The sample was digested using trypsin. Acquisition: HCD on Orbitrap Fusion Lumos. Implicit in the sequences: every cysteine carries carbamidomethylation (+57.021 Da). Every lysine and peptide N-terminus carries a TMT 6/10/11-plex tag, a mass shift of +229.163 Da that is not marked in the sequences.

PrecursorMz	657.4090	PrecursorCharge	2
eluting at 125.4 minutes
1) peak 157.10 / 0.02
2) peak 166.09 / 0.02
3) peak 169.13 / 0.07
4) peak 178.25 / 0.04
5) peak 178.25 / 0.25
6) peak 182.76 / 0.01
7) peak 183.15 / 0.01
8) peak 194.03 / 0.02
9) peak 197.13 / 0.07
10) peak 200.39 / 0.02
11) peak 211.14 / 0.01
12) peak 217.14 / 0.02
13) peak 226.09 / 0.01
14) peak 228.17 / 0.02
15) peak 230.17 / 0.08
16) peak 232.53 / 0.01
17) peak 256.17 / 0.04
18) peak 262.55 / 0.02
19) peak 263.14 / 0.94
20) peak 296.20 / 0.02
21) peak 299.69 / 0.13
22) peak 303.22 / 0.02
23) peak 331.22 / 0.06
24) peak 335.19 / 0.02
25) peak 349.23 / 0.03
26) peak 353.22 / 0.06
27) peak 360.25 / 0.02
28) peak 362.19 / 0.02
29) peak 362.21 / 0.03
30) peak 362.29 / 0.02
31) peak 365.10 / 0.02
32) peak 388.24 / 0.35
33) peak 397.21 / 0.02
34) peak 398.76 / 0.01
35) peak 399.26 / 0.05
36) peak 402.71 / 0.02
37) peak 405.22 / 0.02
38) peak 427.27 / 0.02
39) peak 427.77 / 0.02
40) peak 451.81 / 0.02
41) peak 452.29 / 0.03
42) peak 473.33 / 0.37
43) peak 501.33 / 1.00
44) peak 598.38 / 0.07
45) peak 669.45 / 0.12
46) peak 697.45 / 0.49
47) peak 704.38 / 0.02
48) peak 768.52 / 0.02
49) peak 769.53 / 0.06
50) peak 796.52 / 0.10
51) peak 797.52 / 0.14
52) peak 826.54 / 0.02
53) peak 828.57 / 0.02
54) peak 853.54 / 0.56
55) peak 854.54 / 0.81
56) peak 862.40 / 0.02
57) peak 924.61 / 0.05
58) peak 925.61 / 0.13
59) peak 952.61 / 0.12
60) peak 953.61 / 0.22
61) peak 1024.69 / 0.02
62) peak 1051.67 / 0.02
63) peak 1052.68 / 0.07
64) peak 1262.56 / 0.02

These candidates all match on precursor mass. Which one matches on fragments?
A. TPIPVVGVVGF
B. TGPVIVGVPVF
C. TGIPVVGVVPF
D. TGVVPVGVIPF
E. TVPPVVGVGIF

The answer is TGIPVVGVVPF, option C. Matched ions (b and y): 2 for A, 8 for B, 12 for C, 5 for D and 2 for E.

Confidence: confident, 99%
Peaks accounted for: y1 = 166.09; y2 = 263.14; y3 = 362.21; b1 = 331.22; b2 = 388.24; b3 = 501.33; b4 = 598.38; b5 = 697.45; b6 = 796.52; b7 = 853.54; b8 = 952.61; b9 = 1051.67; a1 = 303.22; a2 = 360.25; a3 = 473.33; a5 = 669.45; a6 = 768.52; a8 = 924.61; int(VG) = 157.10; int(PV-CO) = 169.13; int(IP-CO) = 183.15; int(PV) = 197.13; int(IP) = 211.14; int(VVG) = 256.17; int(PVV) = 296.20; int(PVVG) = 353.22; int(PVVGV) = 452.29; tag ion = 230.17